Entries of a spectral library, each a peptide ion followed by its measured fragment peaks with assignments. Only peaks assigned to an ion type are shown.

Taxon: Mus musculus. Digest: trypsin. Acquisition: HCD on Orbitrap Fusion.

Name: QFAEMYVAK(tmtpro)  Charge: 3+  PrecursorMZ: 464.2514
101.07 [4] <a1>
102.06 [4] <immonium E>
104.05 [7] <immonium M>
120.08 [9] <immonium F>
136.08 [100] <immonium Y>
143.12 [4] <internal VA-CO>
171.11 [3] <internal VA>
191.12 [4] <internal FA-CO>
201.09 [32] <internal AE>
219.11 [13] <internal FA>
233.10 [3] <internal EM-CO>
248.14 [11] <a2>
258.13 [11] <b2-H2O>
259.11 [4] <b2-NH3>
261.09 [5] <internal EM>
267.12 [7] <internal MY-CO>
276.14 [12] <b2>
295.11 [3] <internal MY>
305.22 [9] <cleaved tag>
329.16 [7] <b3-H2O>
330.15 [16] <b3-NH3>
332.13 [9] <internal AEM>
347.17 [10] <b3>
348.16 [14] <internal FAE>
394.18 [6] <internal MYV>
451.32 [76] <y1>
458.21 [26] <b4-H2O>
459.19 [15] <b4-NH3>
476.22 [16] <b4>
479.20 [5] <internal FAEM>
522.36 [90] <y2>
589.25 [13] <b5-H2O>
607.26 [7] <b5>
621.43 [12] <y3>
752.31 [4] <b6-H2O>
Confidence in the match: confident, 99%

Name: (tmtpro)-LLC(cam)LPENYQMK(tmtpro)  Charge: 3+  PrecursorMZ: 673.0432
136.08 [44] <immonium Y>
199.11 [13] <internal PE-CO>
227.10 [31] <internal PE>
250.12 [10] <internal NY-CO>
278.11 [7] <internal NY>
305.22 [16] <cleaved tag>
323.14 [4] <internal PEN-H2O>
341.15 [39] <internal PEN>
390.30 [14] <a1>
418.30 [50] <b1>
451.32 [100] <y1>
503.39 [5] <a2>
504.21 [15] <internal PENY>
531.38 [51] <b2>
582.36 [74] <y2>
598.80 [6] <y7-NH3 2+>
663.42 [16] <a3>
691.42 [98] <b3>
693.39 [19] <y3-NH3>
710.42 [23] <y3>
776.50 [19] <a4>
804.50 [85] <b4>
873.48 [9] <y4>
987.53 [4] <y5>
1030.60 [10] <b6>
1144.64 [8] <b7>
1196.60 [5] <y7-NH3>
Confidence in the match: confident, 99%

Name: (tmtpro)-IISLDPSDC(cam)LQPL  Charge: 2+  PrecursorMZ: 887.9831
101.07 [4] <immonium Q>
185.09 [6] <internal PS>
229.16 [93] <y2>
242.15 [2] <internal LQ>
246.13 [7] <internal C(cam)L-CO>
274.12 [4] <internal C(cam)L>
276.07 [6] <internal DC(cam)>
282.11 [7] <internal DPS-H2O>
300.12 [11] <internal DPS>
305.22 [6] <cleaved tag>
339.20 [12] <y3-H2O>
390.30 [10] <a1>
418.30 [29] <b1>
460.15 [9] <internal PSDC(cam)>
531.38 [25] <b2>
573.24 [3] <internal PSDC(cam)L>
600.41 [5] <b3-H2O>
618.42 [15] <b3>
701.30 [4] <internal PSDC(cam)LQ>
703.51 [3] <a4>
713.49 [10] <b4-H2O>
731.50 [16] <b4>
846.53 [100] <b5>
1030.62 [3] <b7>
1145.64 [7] <b8>
1305.67 [4] <b9>
1306.67 [5] <b9 isotope>
Confidence in the match: confident, 99%

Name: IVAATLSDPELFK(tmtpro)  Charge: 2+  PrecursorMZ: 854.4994
120.08 [13] <immonium F>
171.11 [5] <internal VA>
185.17 [20] <a2>
199.11 [7] <internal PE-CO>
213.16 [23] <b2>
227.10 [8] <internal PE>
284.20 [25] <b3>
305.22 [12] <cleaved tag>
355.24 [8] <b4>
357.21 [10] <internal AATL>
438.27 [17] <b5-H2O>
451.32 [52] <y1>
456.28 [8] <b5>
598.39 [35] <y2>
711.48 [25] <y3>
840.52 [12] <y4>
937.57 [100] <y5>
1052.59 [12] <y6>
1139.63 [19] <y7>
Confidence in the match: confident, 99%

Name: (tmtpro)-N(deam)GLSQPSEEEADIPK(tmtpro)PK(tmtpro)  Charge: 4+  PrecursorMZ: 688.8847
102.06 [5] <immonium E>
157.10 [5] <internal PS-CO>
167.08 [6] <internal PS-H2O>
185.09 [5] <internal PS>
216.10 [4] <internal SQ>
241.08 [4] <internal EE-H2O>
259.09 [6] <internal EE>
274.69 [9] <y2 2+>
296.12 [9] <internal PSE-H2O>
305.21 [9] <cleaved tag>
314.14 [5] <internal PSE>
316.11 [4] <internal EAD>
420.24 [22] <b1>
443.18 [8] <internal PSEE>
451.32 [11] <y1>
477.26 [23] <b2>
490.84 [3] <y3 2+>
530.36 [17] <y2-H2O>
539.37 [100] <y4 2+>
548.37 [43] <y2>
562.35 [7] <a3>
572.22 [7] <internal PSEEE>
590.35 [24] <b3>
595.91 [16] <y5 2+>
643.26 [4] <internal PSEEEA>
653.42 [11] <y6 2+>
659.37 [14] <b4-H2O>
677.38 [17] <b4>
753.46 [5] <y8 2+>
759.43 [4] <y15 3+>
777.44 [10] <a5>
787.43 [11] <b5-H2O>
805.44 [55] <b5>
817.98 [3] <y9 2+>
818.48 [4] <y9 2+ isotope>
974.55 [3] <y12 2+>
975.05 [6] <y12 2+ isotope>
1077.73 [10] <y4>
1118.57 [5] <b8>
Confidence in the match: confident, 99%